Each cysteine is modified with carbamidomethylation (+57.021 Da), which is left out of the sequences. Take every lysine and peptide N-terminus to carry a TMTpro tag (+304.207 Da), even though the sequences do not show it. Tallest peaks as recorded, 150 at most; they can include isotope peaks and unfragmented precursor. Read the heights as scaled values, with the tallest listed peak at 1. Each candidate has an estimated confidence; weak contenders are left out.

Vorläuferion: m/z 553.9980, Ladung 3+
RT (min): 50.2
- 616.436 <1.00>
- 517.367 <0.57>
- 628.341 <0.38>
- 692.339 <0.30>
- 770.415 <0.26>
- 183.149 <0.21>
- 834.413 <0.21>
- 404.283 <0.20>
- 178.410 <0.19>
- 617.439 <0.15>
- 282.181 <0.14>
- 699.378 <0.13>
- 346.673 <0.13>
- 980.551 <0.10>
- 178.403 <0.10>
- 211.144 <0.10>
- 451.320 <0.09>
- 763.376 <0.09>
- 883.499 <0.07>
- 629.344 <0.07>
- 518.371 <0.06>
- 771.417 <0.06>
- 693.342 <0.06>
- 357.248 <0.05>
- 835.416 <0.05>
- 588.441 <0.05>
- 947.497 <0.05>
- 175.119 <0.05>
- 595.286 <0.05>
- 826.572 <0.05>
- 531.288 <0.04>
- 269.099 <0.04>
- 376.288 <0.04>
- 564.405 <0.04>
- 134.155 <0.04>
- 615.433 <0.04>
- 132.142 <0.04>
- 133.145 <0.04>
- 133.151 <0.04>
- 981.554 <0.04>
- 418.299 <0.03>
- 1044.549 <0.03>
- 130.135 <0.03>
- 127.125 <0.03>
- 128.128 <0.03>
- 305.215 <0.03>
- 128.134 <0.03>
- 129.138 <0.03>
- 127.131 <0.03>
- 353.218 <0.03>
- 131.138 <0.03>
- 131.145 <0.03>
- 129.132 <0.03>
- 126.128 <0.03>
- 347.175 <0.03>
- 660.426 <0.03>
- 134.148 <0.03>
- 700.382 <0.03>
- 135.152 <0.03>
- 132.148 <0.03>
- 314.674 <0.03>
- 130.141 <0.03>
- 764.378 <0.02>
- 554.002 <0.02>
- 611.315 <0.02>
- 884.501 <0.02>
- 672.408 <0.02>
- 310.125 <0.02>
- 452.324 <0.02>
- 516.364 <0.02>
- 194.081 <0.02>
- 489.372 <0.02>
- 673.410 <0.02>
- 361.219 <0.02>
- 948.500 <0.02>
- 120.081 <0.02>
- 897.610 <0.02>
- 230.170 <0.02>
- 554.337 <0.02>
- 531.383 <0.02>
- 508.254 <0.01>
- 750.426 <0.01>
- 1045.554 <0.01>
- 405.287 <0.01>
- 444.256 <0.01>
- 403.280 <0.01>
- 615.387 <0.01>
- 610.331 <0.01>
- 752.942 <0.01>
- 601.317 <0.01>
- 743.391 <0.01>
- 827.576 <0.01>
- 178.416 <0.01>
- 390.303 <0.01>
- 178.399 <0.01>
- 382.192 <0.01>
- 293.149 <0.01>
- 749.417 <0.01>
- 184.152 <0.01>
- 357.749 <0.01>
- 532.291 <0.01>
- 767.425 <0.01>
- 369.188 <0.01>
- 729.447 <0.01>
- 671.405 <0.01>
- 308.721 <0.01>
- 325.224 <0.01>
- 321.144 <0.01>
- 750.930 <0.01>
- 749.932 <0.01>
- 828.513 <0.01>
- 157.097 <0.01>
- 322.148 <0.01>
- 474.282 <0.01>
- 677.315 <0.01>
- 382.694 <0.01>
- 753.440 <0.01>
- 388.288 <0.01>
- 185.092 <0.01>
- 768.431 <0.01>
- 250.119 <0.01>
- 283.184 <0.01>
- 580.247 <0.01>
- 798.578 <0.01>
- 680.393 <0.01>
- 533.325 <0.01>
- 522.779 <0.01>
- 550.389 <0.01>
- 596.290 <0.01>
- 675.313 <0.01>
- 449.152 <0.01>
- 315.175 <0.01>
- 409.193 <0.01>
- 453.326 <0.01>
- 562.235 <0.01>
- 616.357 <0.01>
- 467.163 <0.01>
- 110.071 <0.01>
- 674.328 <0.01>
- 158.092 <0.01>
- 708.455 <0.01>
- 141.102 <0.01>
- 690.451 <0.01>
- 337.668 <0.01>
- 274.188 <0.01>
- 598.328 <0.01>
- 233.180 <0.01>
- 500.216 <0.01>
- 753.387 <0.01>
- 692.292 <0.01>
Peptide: VLVPLAAPSM(ox)SVR
ID confidence: 0.99
Modifications: oxidation on M10
Chemical formula: C68[13C]7H131N17[15N]2O20S
Bond coverage: 12 of 12
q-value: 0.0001
Organism: Homo sapiens
Order not shown by the fragments: none
Annotation:
y1: 175.119
y2: 274.188
y3: 361.219
y4: 508.254
y5: 595.286
y6: 692.339
y6^2+: 346.673
y7: 763.376
y7^2+: 382.192
y8: 834.413
y9: 947.497
y10: 1044.549
y10^2+: 522.779
b1: 404.283
b2: 517.367
b3: 616.436
b5: 826.572
b6: 897.610
y1-NH3: 158.092
y4-CH4SO: 444.256
y5-CH4SO: 531.288
y6-CH4SO: 628.341
y6-H2O: 674.328
y6-NH3: 675.313
y6-CH4SO^2+: 314.674
y6-H2O^2+: 337.668
y7-CH4SO: 699.378
y8-CH4SO: 770.415
y8-NH3^2+: 409.193
y9-CH4SO: 883.499
y10-CH4SO: 980.551
a1: 376.288
a2: 489.372
a3: 588.441
a5: 798.578
precursor^3+: 554.002
int PS-CO: 157.097
int PL-CO: 183.149
int PS: 185.092
int PL: 211.144
int PLA: 282.181
int PLAA: 353.218
intact tag: 305.215
tag reporter: 126.128
tag reporter: 127.125
tag reporter: 127.131
tag reporter: 128.128
tag reporter: 128.134
tag reporter: 129.132
tag reporter: 129.138
tag reporter: 130.135
tag reporter: 130.141
tag reporter: 131.138
tag reporter: 131.145
tag reporter: 132.142
tag reporter: 132.148
tag reporter: 133.145
tag reporter: 133.151
tag reporter: 134.148
tag reporter: 134.155
tag reporter: 135.152
int PL-CO 13C: 184.152
int PLA 13C: 283.184
y6-CH4SO^2+ 13C: 315.175
y6^2+ 13C: 347.175
y7^2+ 13C: 382.694
b1 13C: 405.287
b2 13C: 518.371
y5-CH4SO 13C: 532.291
precursor^3+ 13C: 554.337
y5 13C: 596.290
b3 13C: 617.439
y6-CH4SO 13C: 629.344
y6 13C: 693.342
y7-CH4SO 13C: 700.382
y7 13C: 764.378
y8-CH4SO 13C: 771.417
b5 13C: 827.576
y8 13C: 835.416
y9-CH4SO 13C: 884.501
y9 13C: 948.500
y10-CH4SO 13C: 981.554
y10 13C: 1045.554

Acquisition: Species: Homo sapiens. The digestion used trypsin. Spectra were recorded on Orbitrap Fusion Lumos using HCD fragmentation.